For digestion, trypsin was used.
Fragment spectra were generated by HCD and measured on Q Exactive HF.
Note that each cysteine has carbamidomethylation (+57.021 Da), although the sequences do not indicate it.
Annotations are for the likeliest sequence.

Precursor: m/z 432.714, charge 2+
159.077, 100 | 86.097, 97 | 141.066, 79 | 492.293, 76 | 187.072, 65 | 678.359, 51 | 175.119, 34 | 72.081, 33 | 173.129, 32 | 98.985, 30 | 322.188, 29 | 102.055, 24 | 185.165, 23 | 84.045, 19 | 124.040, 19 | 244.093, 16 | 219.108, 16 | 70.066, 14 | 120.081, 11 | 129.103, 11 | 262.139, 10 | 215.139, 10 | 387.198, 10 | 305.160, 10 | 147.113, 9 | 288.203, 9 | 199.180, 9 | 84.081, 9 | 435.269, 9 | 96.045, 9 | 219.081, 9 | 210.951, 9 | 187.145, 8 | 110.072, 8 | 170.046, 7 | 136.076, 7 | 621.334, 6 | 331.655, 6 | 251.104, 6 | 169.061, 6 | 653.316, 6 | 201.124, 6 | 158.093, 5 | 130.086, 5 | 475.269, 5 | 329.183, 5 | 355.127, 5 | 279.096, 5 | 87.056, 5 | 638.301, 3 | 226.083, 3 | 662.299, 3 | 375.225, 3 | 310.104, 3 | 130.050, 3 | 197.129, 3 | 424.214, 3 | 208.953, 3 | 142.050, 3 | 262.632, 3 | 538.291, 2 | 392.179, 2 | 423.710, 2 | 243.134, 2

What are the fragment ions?
159.077: a2 | 86.097: immonium L/I | 492.293: y4 | 187.072: b2 | 678.359: y6 | 175.119: y1 | 322.188: y2 | 102.055: immonium E | 84.045: immonium E-H2O | 244.093: b3 | 120.081: immonium F | 305.160: y2-NH3 | 435.269: y3 | 621.334: y5 | 169.061: b2-H2O | 158.093: y1-NH3 | 475.269: y4-NH3 | 355.127: b4-H2O | 226.083: b3-H2O | 424.214: p-H2O++ isotope | 423.710: p-H2O++

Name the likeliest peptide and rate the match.
GEGEGLFR
Confidence: 0.99

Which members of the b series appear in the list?
b2 and b3.